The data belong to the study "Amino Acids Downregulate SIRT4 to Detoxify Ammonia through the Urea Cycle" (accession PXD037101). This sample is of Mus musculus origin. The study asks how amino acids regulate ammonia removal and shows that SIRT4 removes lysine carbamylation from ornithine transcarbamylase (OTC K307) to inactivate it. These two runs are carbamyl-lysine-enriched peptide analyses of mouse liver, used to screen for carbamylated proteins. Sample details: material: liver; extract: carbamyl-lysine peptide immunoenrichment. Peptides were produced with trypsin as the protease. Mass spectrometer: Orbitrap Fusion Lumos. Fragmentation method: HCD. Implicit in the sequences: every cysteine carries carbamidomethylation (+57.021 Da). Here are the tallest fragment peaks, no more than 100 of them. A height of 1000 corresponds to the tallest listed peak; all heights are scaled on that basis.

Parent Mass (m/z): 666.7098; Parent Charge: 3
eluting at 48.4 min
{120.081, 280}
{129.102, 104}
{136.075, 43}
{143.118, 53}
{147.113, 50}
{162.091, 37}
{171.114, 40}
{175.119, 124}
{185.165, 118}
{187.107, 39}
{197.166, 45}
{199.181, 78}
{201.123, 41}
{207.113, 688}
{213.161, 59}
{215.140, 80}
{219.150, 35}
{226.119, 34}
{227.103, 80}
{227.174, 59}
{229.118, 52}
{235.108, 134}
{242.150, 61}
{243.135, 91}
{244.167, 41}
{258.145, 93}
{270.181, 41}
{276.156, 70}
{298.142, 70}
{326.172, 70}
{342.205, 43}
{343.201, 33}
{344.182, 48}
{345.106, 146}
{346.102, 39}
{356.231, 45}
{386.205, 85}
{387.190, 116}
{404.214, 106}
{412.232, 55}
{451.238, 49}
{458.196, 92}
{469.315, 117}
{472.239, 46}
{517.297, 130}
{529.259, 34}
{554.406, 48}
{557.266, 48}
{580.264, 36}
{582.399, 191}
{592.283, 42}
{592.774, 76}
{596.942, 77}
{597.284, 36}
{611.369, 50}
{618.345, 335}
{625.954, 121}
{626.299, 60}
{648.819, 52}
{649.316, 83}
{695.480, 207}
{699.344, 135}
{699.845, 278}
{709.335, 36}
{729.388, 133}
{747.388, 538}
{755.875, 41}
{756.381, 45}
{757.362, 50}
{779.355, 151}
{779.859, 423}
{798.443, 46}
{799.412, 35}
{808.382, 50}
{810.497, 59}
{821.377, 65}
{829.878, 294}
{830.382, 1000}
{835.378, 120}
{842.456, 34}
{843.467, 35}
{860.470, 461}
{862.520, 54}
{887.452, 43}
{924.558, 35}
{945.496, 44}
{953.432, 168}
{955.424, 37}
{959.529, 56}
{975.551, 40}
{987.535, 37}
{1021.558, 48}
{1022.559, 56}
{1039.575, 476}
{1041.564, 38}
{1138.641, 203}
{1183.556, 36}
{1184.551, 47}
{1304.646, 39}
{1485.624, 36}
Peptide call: KVQLLLN[Deamidated]GGDVLETLQEK (confident, 99%)
PTMs: deamidation on N7; Elemental formula: C88H152N22O30; Matched intensity: 37%; Source protein: Glutamate--cysteine ligase catalytic subunit (Gclc, P97494); Neutral mass: 1997.108 Da
Fragment assignments:
129.102	y1-H2O
147.113	y1
258.145	y2-H2O
276.156	y2
326.172	int. LET-H2O
342.205	int. LLN[Deamidated]
344.182	int. LET
345.106	int. N[Deamidated]GGD
356.231	b3
386.205	y3-H2O
387.190	y3-NH3
404.214	y3
469.315	b4
472.239	int. ETLQ
517.297	y4
582.399	b5
618.345	y5
695.480	b6
729.388	y6-H2O
747.388	y6
810.497	b7
842.456	y7-H2O
860.470	y7
924.558	b9
959.529	y8
1021.558	b10-H2O
1022.559	b10-NH3
1039.575	b10
1138.641	b11